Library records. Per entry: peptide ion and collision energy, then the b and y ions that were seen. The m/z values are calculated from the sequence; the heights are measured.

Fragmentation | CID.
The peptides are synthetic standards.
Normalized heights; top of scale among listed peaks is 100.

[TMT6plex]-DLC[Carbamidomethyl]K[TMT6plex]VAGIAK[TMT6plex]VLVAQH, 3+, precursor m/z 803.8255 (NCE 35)
284.135;1(y2) 345.197;10(b1)
355.172;5(y3) 454.241;4(y4)
458.281;3(b2) 488.289;4(b4²⁺)
537.823;9(b5²⁺) 547.848;4(y8²⁺)
567.325;4(y5) 573.341;12(b6²⁺)
601.852;9(b7²⁺) 604.390;4(y9²⁺)
618.312;3(b3) 632.901;4(y10²⁺)
658.394;17(b8²⁺) 666.393;7(y6)
668.419;6(y11²⁺) 693.913;13(b9²⁺)
717.953;14(y12²⁺) 872.542;25(b10²⁺)
896.582;6(y13²⁺) 922.076;31(b11²⁺)
975.570;7(b4) 976.598;2(y14²⁺)
978.618;50(b12²⁺) 1023.651;4(y7)
1028.152;64(b13²⁺) 1033.140;10(y15²⁺)
1063.671;41(b14²⁺) 1074.638;4(b5)
1094.688;7(y8) 1127.700;100(b15²⁺)
1145.675;4(b6) 1202.697;2(b7)
1264.794;4(y10) 1315.781;2(b8)
1335.831;3(y11) 1386.818;1(b9)
1434.899;2(y12)

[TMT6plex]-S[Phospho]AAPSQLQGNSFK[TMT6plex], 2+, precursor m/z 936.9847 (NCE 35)
376.276;13(y1) 397.169;9(b1)
468.206;5(b2) 523.344;8(y2)
539.243;48(b3) 610.376;12(y3)
667.867;9(y10²⁺) 703.385;1(y11²⁺)
723.328;2(b5) 724.419;6(y4)
781.441;31(y5) 851.386;5(b6)
909.499;18(y6) 964.470;6(b7)
1022.583;17(y7) 1092.529;12(b8)
1149.550;3(b9) 1150.642;9(y8)
1237.674;4(y9) 1263.593;6(b10)
1334.727;100(y10) 1405.764;15(y11)
1476.801;14(y12) 1497.694;2(b12)

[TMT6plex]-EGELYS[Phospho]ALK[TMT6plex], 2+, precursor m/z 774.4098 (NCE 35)
359.213;16(b1) 376.276;100(y1)
416.234;6(b2) 489.360;42(y2)
502.275;2(y6²⁺) 545.277;43(b3)
560.397;63(y3) 566.796;1(y7²⁺)
595.307;11(y8²⁺) 658.361;30(b4)
727.395;54(y4) 821.424;22(b5)
890.459;66(y5) 988.423;11(b6)
1003.543;13(y6) 1059.460;8(b7)
1132.585;5(y7) 1172.544;32(b8)
1189.607;26(y8)

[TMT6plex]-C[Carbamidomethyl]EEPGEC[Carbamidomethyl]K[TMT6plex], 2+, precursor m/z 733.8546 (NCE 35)
376.276;7(y1) 390.201;12(b1)
474.737;1(y6²⁺) 519.243;30(b2)
536.306;23(y2) 648.286;76(b3)
665.349;4(y3) 722.370;4(y4)
745.339;2(b4) 802.360;3(b5)
819.423;100(y5) 931.403;23(b6)
948.466;17(y6) 1077.508;10(y7)
1091.433;4(b7)

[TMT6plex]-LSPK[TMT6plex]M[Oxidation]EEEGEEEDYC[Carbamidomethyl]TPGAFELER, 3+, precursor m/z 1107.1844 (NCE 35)
343.254;4(b1) 417.246;6(y3)
430.286;7(b2) 442.802;3(b4²⁺)
510.261;1(y9²⁺) 516.320;1(b5²⁺)
546.288;4(y4) 580.841;6(b6²⁺)
645.362;8(b7²⁺) 671.808;2(y11²⁺)
693.357;12(y5) 709.884;18(b8²⁺)
738.394;3(b9²⁺) 764.394;4(y6)
793.843;2(y13²⁺) 802.916;20(b10²⁺)
821.415;11(y7) 858.365;4(y14²⁺)
867.437;16(b11²⁺) 884.597;3(b4)
918.468;91(y8) 922.886;5(y15²⁺)
931.958;27(b12²⁺) 989.472;88(b13²⁺)
1015.918;2(y17²⁺) 1019.516;28(y9)
1031.632;3(b5) 1071.003;33(b14²⁺)
1080.439;63(y18²⁺) 1144.960;2(y19²⁺)
1151.019;32(b15²⁺) 1160.675;17(b6)
1179.546;37(y10) 1201.543;54(b16²⁺)
1218.478;2(y20²⁺) 1250.069;1(b17²⁺)
1278.580;6(b18²⁺) 1289.718;2(b7)
1314.098;10(b19²⁺) 1342.610;100(y11)
1387.632;11(b20²⁺) 1397.107;2(y21²⁺)
1418.760;4(b8) 1445.633;9(y22²⁺)
1452.154;21(b21²⁺) 1457.637;42(y12)
1475.782;1(b9) 1489.149;28(y23²⁺)
1508.696;1(b22²⁺) 1573.217;19(b23²⁺)
1586.679;18(y13) 1604.824;3(b10)
1715.722;14(y14) 1733.867;2(b11)
1844.764;2(y15) 1862.909;1(b12)
1901.786;20(y16) 1977.936;1(b13)

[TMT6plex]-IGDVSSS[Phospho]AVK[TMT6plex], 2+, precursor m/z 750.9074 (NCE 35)
343.254;12(b1) 376.276;43(y1)
400.276;4(b2) 475.344;14(y2)
515.303;100(b3) 546.381;42(y3)
579.784;2(y9²⁺) 614.371;22(b4)
713.380;11(y4) 788.435;6(b6)
800.412;4(y5) 887.444;11(y6)
986.512;38(y7) 1026.471;3(b8)
1101.539;3(y8) 1125.539;25(b9)
1158.561;11(y9)

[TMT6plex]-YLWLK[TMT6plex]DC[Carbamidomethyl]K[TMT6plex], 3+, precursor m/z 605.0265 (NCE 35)
188.642;3(y1²⁺) 376.276;11(y1)
393.234;36(b1) 504.799;26(y4²⁺)
506.318;34(b2) 536.306;100(y2)
561.341;26(y5²⁺) 581.873;33(b5²⁺)
639.387;100(b6²⁺) 651.333;23(y3)
654.381;68(y6²⁺) 692.397;20(b3)
710.923;84(y7²⁺) 719.402;9(b7²⁺)
805.481;16(b4) 1008.591;7(y4)
1121.675;10(y5) 1277.766;4(b6)

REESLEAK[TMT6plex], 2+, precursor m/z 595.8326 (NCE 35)
286.151;12(b2) 308.158;2(b5²⁺)
345.223;10(y4²⁺) 376.276;100(y1)
388.739;7(y5²⁺) 408.198;5(b7²⁺)
415.194;36(b3) 447.313;69(y2)
453.261;10(y6²⁺) 502.226;31(b4)
517.782;33(y7²⁺) 576.355;29(y3)
615.310;7(b5) 689.440;17(y4)
744.352;55(b6) 776.472;71(y5)
815.389;21(b7) 905.514;26(y6)
1034.557;71(y7)